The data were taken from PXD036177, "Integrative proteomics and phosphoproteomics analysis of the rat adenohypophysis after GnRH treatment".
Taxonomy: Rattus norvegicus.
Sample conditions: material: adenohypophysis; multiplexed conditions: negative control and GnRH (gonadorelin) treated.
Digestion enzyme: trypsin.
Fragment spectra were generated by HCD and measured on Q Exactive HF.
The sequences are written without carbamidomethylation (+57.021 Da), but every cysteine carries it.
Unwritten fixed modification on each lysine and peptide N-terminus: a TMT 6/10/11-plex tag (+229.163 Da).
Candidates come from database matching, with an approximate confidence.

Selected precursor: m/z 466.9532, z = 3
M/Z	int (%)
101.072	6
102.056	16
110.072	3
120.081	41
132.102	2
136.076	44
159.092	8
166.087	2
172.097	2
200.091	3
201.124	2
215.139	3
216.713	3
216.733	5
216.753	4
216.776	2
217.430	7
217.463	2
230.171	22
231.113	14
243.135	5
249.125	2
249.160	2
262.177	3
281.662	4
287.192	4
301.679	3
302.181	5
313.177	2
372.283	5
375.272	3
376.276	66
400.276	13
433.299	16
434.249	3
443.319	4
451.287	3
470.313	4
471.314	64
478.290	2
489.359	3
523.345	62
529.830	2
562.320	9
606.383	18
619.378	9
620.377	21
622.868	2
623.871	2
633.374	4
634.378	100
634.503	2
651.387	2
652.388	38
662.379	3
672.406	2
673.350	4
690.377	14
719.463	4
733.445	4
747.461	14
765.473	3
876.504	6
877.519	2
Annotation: 376.276 [y1 +K], 523.345 [y2 +F], 262.177 [y2^2], 652.388 [y3 +E], 765.473 [y4 +I], 287.192 [b1 +G], 400.276 [b2 +I], 471.314 [b3 +A], 634.378 [b4 +Y], 747.461 [b5 +I], 876.504 [b6 +E], 372.283 [a2], 443.319 [a3], 606.383 [a4], 719.463 [a5], 215.139 [internal IE-CO], 243.135 [internal IE], 102.056 [E immonium], 120.081 [F immonium], 136.076 [Y immonium], 230.171 [cleaved tag]
Candidates, best first:
1. GIAYIEFK [99%]
Chemical formula: C62[13C]8H109N11[15N]2O16
Observed mass: 1397.838 Da
Order not fixed by the main ion series: none